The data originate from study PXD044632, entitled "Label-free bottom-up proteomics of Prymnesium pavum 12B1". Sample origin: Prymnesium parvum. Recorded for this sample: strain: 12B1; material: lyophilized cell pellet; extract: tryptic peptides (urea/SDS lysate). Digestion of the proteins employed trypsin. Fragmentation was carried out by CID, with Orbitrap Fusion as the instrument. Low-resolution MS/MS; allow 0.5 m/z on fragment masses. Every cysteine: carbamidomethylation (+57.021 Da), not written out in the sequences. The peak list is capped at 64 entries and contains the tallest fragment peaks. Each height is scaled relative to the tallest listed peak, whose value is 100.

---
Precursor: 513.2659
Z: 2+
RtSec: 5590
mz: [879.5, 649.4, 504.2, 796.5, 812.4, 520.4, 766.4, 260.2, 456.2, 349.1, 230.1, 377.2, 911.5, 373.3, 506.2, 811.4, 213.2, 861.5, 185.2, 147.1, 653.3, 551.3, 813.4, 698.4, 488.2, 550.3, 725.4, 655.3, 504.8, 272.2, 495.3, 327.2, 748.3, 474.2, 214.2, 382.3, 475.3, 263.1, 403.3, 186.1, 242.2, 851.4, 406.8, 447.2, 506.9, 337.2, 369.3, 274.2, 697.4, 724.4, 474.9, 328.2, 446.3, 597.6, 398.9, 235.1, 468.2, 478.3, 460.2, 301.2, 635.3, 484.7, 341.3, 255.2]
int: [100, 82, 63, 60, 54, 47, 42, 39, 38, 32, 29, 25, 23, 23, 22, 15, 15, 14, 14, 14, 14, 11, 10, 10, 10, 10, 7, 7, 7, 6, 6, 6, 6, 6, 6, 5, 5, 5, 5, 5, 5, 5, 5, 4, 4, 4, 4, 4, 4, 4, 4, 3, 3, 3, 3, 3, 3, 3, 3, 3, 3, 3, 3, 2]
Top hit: GGDFEFLIK [0.99]
Chemical formula: C49H72N10O14; Calculated monoisotopic mass: 1024.5229 Da; Error: -5.6 ppm; Protein match: FAD-binding FR-type domain-containing protein (AB1Y20_022944, A0AB34JF99); Organism: Prymnesium parvum; Precursor neutral mass: 1024.517 Da; Order taken from the database: none
What each peak is: y1 = 147.1 | b3 = 230.1 | y2-H2O = 242.2 | y2 = 260.2 | y3 = 373.3 | b4 = 377.2 | y6 2+ = 398.9 | y7 2+ = 456.2 | b5-H2O = 488.2 | precursor-H2O 2+ = 504.2 | b5 = 506.2 | y4 = 520.4 | b6-H2O = 635.3 | y5 = 649.4 | b6 = 653.3 | b7-H2O = 748.3 | b7 = 766.4 | y6 = 796.5 | b8-H2O = 861.5 | b8 = 879.5 | y7 = 911.5